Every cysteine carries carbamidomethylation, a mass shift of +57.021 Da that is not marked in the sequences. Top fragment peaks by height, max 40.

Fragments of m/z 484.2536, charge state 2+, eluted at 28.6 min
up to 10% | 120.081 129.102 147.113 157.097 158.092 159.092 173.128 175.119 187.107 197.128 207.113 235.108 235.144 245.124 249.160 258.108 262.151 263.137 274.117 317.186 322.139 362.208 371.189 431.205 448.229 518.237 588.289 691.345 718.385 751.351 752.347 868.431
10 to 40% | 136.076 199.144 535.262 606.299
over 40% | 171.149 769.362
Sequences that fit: {"VVYASWSR": 0.99}
Chemical formula: C45H66N12O12; Calculated monoisotopic mass: 966.4923 Da; Share of listed intensity explained: 92%; Backbone bonds with an ion: 7 of 7; Measured neutral mass: 966.493 Da
Annotated peaks: {"y1+": 175.119, "y2+": 262.151, "y3+": 448.229, "y4+": 535.262, "y5+": 606.299, "y6+": 769.362, "y7+": 868.431, "b2+": 199.144, "b3+": 362.208, "y1-NH3+": 158.092, "y2-NH3+": 245.124, "y3-NH3+": 431.205, "y4-NH3+": 518.237, "y5-H2O+": 588.289, "y6-H2O+": 751.351, "a2+": 171.149, "YA-CO internal": 207.113, "YA internal": 235.108, "VY-CO internal": 235.144, "VY internal": 263.137, "SW internal": 274.117, "YAS internal": 322.139, "Imm-Y": 136.076, "Imm-W": 159.092}

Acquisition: Experimental condition: run type: standard. Fragmentation was done with HCD. The peptides are synthetic standards.